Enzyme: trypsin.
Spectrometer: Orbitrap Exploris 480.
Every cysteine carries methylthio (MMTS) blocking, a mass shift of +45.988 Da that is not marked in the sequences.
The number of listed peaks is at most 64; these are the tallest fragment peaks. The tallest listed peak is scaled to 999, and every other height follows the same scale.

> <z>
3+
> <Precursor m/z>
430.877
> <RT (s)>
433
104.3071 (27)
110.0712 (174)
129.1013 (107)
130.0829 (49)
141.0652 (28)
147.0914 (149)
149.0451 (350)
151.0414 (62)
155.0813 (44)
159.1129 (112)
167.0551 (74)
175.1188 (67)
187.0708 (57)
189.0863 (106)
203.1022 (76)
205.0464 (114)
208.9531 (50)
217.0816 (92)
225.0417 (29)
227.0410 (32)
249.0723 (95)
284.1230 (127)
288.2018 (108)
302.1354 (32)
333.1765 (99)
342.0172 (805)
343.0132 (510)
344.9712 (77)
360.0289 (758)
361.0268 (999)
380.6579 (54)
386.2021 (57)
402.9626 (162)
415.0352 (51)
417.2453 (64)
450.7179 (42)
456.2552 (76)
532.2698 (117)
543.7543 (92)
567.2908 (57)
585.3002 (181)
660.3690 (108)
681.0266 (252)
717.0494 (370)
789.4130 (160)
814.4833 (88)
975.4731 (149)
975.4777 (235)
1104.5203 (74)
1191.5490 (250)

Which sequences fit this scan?
VSEGEEKDELR (99%)

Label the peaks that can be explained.
1191.5490	y10
789.4130	y6
975.4731	y8
532.2698	y4
159.1129	a2
660.3690	y5
288.2018	y2
543.7543	y9-H2O 2+
1104.5203	y9
175.1188	y1
417.2453	y3
386.2021	y6-H2O 2+
450.7179	y7-H2O 2+

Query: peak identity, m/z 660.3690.
At m/z 660.3690: y5, corresponding to the last 5 residues (KDELR), charge 1+.

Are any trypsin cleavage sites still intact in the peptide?
1, namely after K7.

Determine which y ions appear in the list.
y1, y2, y3, y4, y5, y6, y8, y9 and y10.

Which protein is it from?
Transducin/WD40 repeat-like superfamily protein (At1g29320, A0A1P8AW47), residues 439 to 449; the same sequence is also encoded elsewhere (other genes: 2).